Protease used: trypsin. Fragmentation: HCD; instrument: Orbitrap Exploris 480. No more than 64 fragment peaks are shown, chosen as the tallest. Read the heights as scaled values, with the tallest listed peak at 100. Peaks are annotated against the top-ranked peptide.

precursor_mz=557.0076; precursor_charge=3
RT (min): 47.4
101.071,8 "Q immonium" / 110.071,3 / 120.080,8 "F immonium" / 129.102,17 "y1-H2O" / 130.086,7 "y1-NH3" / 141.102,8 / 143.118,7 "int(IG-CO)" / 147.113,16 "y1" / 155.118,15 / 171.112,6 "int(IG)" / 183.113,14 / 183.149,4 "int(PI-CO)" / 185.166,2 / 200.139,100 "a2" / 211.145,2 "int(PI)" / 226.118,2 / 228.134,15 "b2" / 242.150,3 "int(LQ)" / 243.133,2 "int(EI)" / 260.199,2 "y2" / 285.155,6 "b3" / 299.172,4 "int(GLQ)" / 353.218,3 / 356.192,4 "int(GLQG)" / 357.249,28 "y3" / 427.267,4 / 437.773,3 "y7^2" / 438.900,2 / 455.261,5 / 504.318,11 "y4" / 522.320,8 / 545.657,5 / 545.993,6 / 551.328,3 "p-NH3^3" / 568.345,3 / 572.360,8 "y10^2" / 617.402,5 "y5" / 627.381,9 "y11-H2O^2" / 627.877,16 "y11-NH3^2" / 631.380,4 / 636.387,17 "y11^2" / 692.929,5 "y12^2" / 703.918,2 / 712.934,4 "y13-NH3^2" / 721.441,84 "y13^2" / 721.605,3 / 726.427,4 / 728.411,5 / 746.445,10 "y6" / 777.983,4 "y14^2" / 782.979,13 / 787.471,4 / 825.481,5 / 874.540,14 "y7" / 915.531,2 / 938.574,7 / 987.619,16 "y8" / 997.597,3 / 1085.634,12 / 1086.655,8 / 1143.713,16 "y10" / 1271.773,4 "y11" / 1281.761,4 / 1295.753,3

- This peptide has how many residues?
  15 residues.

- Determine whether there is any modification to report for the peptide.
  No, nothing to report.

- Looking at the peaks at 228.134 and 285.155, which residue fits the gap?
  They sit 57.021 apart, and that matches glycine (G) (residue mass 57.021).

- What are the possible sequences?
  NIGLQGVLKEIFPIK
Conf.: very high, 99%
Alternative assignments: none

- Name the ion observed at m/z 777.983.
  The ion observed at m/z 777.983 is y14^2. It represents the last 14 residues (IGLQGVLKEIFPIK), charge 2+.

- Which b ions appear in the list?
  b2 and b3.

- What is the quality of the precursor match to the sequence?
  We calculate m/z 557.0064, so the error is +2.1 ppm.